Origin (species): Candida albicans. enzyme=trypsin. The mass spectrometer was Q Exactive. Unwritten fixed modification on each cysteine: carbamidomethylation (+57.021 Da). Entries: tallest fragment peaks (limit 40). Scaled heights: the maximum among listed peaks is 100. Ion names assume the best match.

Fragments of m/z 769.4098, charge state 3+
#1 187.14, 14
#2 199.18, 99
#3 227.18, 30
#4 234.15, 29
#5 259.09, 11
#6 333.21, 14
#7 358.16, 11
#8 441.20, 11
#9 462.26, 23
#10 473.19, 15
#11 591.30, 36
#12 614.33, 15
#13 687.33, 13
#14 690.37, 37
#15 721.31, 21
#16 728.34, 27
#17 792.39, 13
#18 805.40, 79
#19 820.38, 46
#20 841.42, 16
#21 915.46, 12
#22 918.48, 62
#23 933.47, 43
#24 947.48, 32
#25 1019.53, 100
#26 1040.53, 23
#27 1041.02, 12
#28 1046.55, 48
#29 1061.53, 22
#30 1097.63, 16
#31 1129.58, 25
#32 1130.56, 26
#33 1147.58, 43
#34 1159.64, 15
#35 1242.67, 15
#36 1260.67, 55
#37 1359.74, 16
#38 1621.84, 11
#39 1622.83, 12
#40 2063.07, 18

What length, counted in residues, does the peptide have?
21 amino acid residues.

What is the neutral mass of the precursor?
Multiplying (m/z − 1.00728) by 3 gives a neutral mass of 2305.208 Da.

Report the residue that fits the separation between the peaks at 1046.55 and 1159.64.
The match is leucine or isoleucine (L/I): gap 113.09, residue mass 113.08.

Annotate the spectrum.
y2 (234.15); y3 (333.21); y4 (462.26); y5 (591.30); y6 (690.37); y7 (805.40); y8 (918.48); y9 (1019.53); y10 (1147.58); y11 (1260.67); y12 (1359.74); y14 (1621.84); y19^2 (1040.53); b2 (227.18); b9 (947.48); b10 (1046.55); b11 (1159.64); y10-18 (1129.58); y10-17 (1130.56); y11-18 (1242.67); a2 (199.18); int EE (259.09); int VEE (358.16); int DVEE (473.19); y14 M+1 (1622.83)

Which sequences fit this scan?
LISADGKDFVLQTLDVEEVSK
Probability: 0.99

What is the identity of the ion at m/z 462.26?
Ion: y4. m/z: 462.26. Corresponds to the last 4 residues (EVSK), charge 1+.

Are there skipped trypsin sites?
1, located after K7.

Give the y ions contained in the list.
y2, y3, y4, y5, y6, y7, y8, y9, y10, y11, y12, y14 and y19.